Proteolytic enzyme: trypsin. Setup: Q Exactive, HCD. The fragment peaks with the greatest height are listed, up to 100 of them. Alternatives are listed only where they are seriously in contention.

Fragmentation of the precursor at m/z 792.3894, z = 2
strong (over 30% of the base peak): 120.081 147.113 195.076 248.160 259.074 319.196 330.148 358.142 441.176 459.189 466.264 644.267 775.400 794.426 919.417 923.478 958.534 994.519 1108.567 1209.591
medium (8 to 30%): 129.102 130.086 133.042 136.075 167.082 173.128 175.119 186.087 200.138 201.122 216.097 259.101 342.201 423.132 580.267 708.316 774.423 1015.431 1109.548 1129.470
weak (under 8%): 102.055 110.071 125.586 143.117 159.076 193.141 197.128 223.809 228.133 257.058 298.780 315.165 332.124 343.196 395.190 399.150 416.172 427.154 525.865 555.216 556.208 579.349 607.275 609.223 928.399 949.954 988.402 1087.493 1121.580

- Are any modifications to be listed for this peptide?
  Yes, the peptide carries oxidation on M2.

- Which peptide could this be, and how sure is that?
  QM(ox)VTNAENTLFATK
Match confidence: high
Lower-ranked matches: none in contention

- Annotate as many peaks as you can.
  102.055 (E immonium) | 120.081 (F immonium) | 129.102 (y1-H2O) | 130.086 (y1-NH3) | 147.113 (y1) | 173.128 (internal VT-CO) | 186.087 (internal NA) | 201.122 (internal VT) | 216.097 (internal TN) | 248.160 (y2) | 259.074 (b2-NH3) | 315.165 (internal VTN) | 319.196 (y3) | 358.142 (b3-NH3) | 459.189 (b4-NH3) | 466.264 (y4) | 579.349 (y5) | 644.267 (b6-NH3) | 923.478 (y8) | 988.402 (b9-NH3) | 994.519 (y9) | 1108.567 (y10)

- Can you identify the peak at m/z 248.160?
  That's y2 at m/z 248.160, in other words the last 2 residues (TK), charge 1+.

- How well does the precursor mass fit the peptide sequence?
  m/z (calc) = 792.3903; error = -1.2 ppm.